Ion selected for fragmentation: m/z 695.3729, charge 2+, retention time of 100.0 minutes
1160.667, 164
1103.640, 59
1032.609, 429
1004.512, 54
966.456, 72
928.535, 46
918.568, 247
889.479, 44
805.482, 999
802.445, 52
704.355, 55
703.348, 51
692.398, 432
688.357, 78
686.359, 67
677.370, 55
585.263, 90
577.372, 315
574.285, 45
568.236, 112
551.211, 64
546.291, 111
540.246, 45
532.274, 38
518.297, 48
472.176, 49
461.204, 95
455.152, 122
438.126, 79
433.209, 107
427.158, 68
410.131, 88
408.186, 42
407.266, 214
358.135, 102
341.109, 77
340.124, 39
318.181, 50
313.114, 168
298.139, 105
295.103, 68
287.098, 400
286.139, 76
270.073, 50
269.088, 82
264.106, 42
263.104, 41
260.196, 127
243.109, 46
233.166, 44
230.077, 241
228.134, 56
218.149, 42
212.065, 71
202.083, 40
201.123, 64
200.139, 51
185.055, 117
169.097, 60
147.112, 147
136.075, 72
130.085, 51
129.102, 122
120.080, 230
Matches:
* DNGANIIN(deam)GLFLK (prob. 99%)
PTMs: deamidation on N8
Chemical formula: C62H100N16O20
Mass error: +0.9 ppm
Intensity explained: 74%
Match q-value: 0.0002
Protein: Geranylgeranyl diphosphate reductase, chloroplastic (KIW84_041657, A0A9D4XD85)
Location: 155-167
Residues whose order the peaks leave open: D1-N2, G9-L10
Matched peaks:
Imm-F	120.08
y1-H2O	129.10
y1-NH3	130.09
y1	147.11
internal NI-CO	200.14
a2	202.08
b2-H2O	212.07
internal NI	228.13
b2	230.08
internal NGA	243.11
y2	260.20
b3-H2O	269.09
b3-NH3	270.07
internal IN(deam)G	286.14
b3	287.10
internal GLF	318.18
b4-H2O	340.12
b4-NH3	341.11
b4	358.14
y3	407.27
internal N(deam)GLF	433.21
b5-NH3	455.15
b5	472.18
b6-NH3	568.24
y5	577.37
b6	585.26
prec-H2O++	686.36
y6	692.40
y7	805.48
y8	918.57
b10-NH3	966.46
y9	1032.61
y10	1103.64
y11	1160.67

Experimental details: In terms of species, the sample is from Lathyrus oleraceus. Sample details: material: chloroplast membrane fraction; extract: sucrose gradient membrane fraction, in-gel tryptic digest. Enzymatic digestion was performed using trypsin. Instrument for these spectra: Orbitrap Eclipse.